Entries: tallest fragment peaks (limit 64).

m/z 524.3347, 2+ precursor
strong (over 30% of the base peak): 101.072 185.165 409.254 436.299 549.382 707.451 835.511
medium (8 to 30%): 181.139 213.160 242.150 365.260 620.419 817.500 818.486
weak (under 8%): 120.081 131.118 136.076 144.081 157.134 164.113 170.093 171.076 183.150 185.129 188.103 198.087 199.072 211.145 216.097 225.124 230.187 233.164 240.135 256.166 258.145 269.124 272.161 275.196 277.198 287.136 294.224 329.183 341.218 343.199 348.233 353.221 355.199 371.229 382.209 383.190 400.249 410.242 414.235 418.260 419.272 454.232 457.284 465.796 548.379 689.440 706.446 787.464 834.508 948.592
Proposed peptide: VLQSALAAIR(+6)
Estimated confidence: 99%
Elemental formula: C40[13C]6H84N14O13; Calculated monoisotopic mass: 1046.6544 Da; Mass error: +0.5 ppm; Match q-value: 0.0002; Source protein: Interleukin enhancer-binding factor 2 (ILF2, Q12905); Position in protein: 197-206; Organism: Homo sapiens; Residues the ladder does not order: none
Fragment ions: {"y7": 707.451, "y8": 835.511, "a2": 185.165, "y8-H2O++": 409.254, "Imm-Q": 101.072, "y4": 436.299, "y5": 549.382, "y6": 620.419, "b2": 213.160, "y1": 181.139, "y8-NH3": 818.486, "y3": 365.260, "int LQ": 242.150, "y8-H2O": 817.500, "b3": 341.218, "y2": 294.224, "y9": 948.592, "int QS": 216.097, "int QS-H2O": 198.087, "int AL": 185.129, "y2-NH3": 277.198, "int ALA": 256.166, "int AL-CO": 157.134, "b4-H2O": 410.242, "int QSA-H2O": 269.124, "int QSA": 287.136, "int QS-CO": 188.103, "int SAL": 272.161, "y4-NH3": 419.272, "y3-NH3": 348.233, "y9-H2O++": 465.796, "y8++": 418.260, "int SALA": 343.199, "y5++": 275.196, "y1-NH3": 164.113, "y7-H2O": 689.440, "int LQS": 329.183}

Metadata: Species sampled: Homo sapiens. Recorded for this sample: strain: MKN-45; material: cells; health: stomach cancer; fraction: fraction 7. Proteolysis was carried out with trypsin. MS/MS on Q Exactive, fragmentation by HCD.